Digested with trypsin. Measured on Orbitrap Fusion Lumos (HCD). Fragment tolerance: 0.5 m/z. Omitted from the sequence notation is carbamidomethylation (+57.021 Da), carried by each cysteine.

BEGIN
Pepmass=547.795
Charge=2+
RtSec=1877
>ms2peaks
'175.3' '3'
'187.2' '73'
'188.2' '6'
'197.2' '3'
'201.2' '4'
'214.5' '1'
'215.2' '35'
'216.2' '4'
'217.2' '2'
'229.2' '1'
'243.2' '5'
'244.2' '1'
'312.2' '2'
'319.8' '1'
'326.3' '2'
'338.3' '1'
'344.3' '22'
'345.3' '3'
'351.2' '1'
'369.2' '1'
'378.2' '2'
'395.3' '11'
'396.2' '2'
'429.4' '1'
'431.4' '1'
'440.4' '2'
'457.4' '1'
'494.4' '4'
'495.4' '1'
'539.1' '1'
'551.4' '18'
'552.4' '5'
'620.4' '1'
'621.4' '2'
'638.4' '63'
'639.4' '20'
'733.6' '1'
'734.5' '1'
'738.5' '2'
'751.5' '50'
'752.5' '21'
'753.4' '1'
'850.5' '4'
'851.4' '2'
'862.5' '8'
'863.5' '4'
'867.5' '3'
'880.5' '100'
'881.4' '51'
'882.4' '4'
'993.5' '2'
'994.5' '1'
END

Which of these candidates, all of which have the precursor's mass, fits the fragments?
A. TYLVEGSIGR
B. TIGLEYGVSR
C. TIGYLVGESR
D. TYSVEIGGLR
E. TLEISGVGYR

Select E (TLEISGVGYR). b and y ions with a match: 5 for A, 6 for B, 5 for C, 3 for D and 14 for E.

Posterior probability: 99%
Fragment assignments: 175.3 is y1; 338.3 is y2; 395.3 is y3; 494.4 is y4; 551.4 is y5; 638.4 is y6; 751.5 is y7; 880.5 is y8; 215.2 is b2; 344.3 is b3; 378.2 is y3-NH3; 862.5 is y8-H2O; 197.2 is b2-H2O; 187.2 is a2; 396.2 is y3 iso1; 495.4 is y4 iso1; 552.4 is y5 iso1; 639.4 is y6 iso1; 752.5 is y7 iso1; 881.4 is y8 iso1